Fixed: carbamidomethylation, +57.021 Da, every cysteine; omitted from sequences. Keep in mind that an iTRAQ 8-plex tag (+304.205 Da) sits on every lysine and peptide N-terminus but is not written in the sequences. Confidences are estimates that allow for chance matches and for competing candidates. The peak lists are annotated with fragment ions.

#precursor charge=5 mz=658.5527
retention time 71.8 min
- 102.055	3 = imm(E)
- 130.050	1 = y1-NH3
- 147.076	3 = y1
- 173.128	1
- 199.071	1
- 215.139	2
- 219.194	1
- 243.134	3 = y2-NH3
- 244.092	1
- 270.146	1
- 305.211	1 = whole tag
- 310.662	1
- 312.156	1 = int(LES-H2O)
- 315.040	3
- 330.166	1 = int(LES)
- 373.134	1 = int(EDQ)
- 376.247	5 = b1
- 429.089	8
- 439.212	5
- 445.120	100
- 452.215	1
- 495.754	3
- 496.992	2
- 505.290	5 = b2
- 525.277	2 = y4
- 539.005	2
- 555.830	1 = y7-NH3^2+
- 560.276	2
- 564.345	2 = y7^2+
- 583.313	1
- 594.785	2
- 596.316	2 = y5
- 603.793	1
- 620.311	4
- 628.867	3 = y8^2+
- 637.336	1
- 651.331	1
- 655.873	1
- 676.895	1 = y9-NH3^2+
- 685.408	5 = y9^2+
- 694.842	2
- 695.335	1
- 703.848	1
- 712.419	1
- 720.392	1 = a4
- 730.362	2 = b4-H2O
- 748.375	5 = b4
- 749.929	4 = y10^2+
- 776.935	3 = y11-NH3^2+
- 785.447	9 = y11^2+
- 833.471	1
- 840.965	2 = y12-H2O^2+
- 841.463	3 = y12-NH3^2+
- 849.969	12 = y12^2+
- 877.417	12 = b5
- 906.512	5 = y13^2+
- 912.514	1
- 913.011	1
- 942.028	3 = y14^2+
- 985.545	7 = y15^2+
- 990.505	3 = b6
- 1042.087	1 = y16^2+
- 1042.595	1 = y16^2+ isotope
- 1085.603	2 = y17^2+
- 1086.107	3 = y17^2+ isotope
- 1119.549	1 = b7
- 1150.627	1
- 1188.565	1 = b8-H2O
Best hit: AEDQELESLSAIEAELEKVAHQLQ
How sure: 0.99
Mods: only the fixed ones | Elemental formula: C128[13C]14H234N36[15N]2O50 | Share of listed intensity explained: 44% | Observed mass: 3287.727 Da | Order taken from the database: D3-Q4, K18-V19, H21-L23

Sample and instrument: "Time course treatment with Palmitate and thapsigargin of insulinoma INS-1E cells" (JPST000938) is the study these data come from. This one is from Rattus rattus. Experimental condition: material: INS-1E insulinoma cells; strain: INS-1E. Digested with trypsin. Data were collected with HCD fragmentation on LTQ Orbitrap Velos.